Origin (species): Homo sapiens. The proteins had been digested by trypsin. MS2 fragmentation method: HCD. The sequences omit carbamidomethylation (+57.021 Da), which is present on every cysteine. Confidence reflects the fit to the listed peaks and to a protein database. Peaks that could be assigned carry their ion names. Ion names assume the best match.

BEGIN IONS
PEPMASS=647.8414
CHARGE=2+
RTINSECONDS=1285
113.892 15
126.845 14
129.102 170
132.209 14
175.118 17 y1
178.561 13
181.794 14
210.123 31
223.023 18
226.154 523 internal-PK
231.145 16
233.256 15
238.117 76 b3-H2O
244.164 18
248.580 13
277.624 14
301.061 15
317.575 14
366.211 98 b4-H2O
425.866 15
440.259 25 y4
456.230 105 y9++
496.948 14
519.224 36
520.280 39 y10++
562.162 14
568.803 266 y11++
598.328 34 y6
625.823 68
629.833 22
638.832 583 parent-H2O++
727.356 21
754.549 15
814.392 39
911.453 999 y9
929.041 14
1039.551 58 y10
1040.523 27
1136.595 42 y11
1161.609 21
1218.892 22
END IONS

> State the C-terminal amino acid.
Arginine [R].

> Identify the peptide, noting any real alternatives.
1) GTPKPSEGTPAPR (confidence 99%)